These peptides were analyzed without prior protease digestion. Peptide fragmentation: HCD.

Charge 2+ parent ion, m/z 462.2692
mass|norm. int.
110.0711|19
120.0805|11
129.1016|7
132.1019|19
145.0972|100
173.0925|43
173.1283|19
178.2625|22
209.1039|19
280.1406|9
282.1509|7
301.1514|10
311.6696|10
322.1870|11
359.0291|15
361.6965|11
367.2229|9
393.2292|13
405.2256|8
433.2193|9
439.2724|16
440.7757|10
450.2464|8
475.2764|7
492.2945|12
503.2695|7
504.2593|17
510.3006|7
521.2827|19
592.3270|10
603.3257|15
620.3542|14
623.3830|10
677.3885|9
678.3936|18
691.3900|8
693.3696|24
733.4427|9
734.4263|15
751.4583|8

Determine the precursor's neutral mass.
In daltons, 922.524, from (m/z − 1.00728) × 2.

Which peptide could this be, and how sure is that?
TAQLAHAVL
Match confidence: very high, 99%

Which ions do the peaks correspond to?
{"145.0972": "a2+", "173.0925": "b2+", "693.3696": "b7+", "209.1039": "internal AH", "132.1019": "y1+", "110.0711": "imm. H", "439.2724": "y4+", "734.4263": "y7-NH3+", "322.1870": "internal LAH", "311.6696": "b6++", "301.1514": "b3+", "623.3830": "y6+", "280.1406": "internal AHA", "450.2464": "internal QLAH", "751.4583": "y7+", "510.3006": "y5+"}

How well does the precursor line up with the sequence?
+0.3 ppm, based on a calculated m/z of 462.2691.

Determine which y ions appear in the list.
y1, y4, y5, y6 and y7.

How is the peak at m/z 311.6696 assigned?
Ion b6++ is the peak at m/z 311.6696: the first 6 residues (TAQLAH), charge 2+.